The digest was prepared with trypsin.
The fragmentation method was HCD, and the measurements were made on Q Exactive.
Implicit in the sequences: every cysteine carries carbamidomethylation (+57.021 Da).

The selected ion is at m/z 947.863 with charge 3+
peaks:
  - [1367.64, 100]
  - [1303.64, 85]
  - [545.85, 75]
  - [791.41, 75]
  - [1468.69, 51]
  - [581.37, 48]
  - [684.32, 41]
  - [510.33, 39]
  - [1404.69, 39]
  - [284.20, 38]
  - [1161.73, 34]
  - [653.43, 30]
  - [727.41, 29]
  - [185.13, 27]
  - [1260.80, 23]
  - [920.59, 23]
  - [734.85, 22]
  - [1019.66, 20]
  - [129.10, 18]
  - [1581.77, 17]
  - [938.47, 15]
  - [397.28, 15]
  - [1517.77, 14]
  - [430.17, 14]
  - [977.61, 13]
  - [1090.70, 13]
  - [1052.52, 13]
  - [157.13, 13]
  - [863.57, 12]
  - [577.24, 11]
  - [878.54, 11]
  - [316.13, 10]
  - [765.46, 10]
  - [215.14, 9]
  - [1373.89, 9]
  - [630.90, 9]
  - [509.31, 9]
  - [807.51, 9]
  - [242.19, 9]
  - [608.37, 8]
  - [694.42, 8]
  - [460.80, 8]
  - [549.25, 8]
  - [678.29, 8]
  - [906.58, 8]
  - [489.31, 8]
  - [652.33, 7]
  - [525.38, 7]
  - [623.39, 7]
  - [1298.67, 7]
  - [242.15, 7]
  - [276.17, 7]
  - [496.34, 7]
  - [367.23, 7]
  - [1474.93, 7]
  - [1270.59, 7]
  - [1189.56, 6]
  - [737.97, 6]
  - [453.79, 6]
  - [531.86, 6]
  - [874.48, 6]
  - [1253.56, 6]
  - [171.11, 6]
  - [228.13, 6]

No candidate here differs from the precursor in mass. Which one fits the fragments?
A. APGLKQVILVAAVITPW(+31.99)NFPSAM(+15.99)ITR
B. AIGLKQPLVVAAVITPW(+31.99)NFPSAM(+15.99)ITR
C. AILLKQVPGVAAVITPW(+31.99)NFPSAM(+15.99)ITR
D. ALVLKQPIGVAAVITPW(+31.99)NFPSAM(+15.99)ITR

Pick D, ALVLKQPIGVAAVITPW(+31.99)NFPSAM(+15.99)ITR. Per candidate, the matched b and y ions number 25 for A, 25 for B, 25 for C and 29 for D.

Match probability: 85%
Labelled peaks: a2 157.13, int(IG) 171.11, b2 185.13, int(IT) 215.14, int(GVA) 228.13, int(VAA) 242.15, int(LK) 242.19, y2 276.17, b3 284.20, int(PW(+31.99)) 316.13, b7-NH3^2+ 367.23, b4 397.28, int(PW(+31.99)N) 430.17, b9^2+ 460.80, int(PIGVAA) 509.31, b10^2+ 510.33, b5 525.38, b11^2+ 545.85, int(PW(+31.99)NF) 577.24, b12^2+ 581.37, b13^2+ 630.90, y11-CH4SO^2+ 652.33, b6 653.43, y11^2+ 684.32, y7-CH4SO 727.41, y12^2+ 734.85, b15^2+ 737.97, y7 791.41, b8 863.57, y8-CH4SO 874.48, b9 920.59, y8 938.47, b10 1019.66, y9 1052.52, b11 1090.70, b12 1161.73, y10-NH3 1253.56, b13 1260.80, y10 1270.59, y11-CH4SO 1303.64, y11 1367.64, b14 1373.89, y12-CH4SO 1404.69, y12 1468.69, b15 1474.93, y13-CH4SO 1517.77, y13 1581.77